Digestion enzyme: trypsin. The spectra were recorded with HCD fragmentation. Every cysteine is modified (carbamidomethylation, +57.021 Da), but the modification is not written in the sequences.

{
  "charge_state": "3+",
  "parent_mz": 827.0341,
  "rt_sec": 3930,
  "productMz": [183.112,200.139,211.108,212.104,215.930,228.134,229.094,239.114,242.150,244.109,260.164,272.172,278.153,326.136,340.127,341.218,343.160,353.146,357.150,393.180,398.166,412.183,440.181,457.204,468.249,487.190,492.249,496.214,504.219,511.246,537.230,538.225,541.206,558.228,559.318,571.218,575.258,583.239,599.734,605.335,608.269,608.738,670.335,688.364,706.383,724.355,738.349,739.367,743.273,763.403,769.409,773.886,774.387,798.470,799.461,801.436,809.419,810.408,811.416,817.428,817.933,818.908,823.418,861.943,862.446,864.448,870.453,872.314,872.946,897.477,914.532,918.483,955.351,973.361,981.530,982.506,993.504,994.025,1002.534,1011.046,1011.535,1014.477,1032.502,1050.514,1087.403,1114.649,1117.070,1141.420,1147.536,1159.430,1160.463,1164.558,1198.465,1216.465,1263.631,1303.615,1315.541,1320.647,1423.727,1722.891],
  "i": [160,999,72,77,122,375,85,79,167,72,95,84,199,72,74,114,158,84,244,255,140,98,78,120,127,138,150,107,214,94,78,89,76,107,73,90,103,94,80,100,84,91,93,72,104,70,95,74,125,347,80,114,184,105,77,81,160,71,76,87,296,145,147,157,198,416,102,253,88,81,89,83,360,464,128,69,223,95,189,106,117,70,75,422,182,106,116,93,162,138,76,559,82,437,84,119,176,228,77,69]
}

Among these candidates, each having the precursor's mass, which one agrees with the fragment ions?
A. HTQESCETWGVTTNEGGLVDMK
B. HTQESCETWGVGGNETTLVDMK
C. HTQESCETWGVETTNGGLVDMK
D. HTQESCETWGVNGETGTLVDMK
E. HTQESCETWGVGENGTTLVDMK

D, peptide HTQESCETWGVNGETGTLVDMK.

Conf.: 0.99
Peak labels: b_2 (239.114); internal-WG (244.109); y_2 (278.153); y_3 (393.180); b_8^2+ (487.190); y_4 (492.249); b_4 (496.214); b_9-18^2+ (571.218); b_5 (583.239); b_10-18^2+ (599.734); y_5 (605.335); b_10^2+ (608.738); y_6-18 (688.364); y_6 (706.383); b_6 (743.273); y_7 (763.403); y_8 (864.448); b_7 (872.314); b_8-18 (955.351); b_8 (973.361); y_9 (993.504); y_10-18 (1032.502); y_10 (1050.514); b_9-18 (1141.420); y_11-17 (1147.536); b_9 (1159.430); y_11 (1164.558); b_10-18 (1198.465); b_10 (1216.465); y_12 (1263.631); y_13-17 (1303.615); b_11 (1315.541); y_13 (1320.647)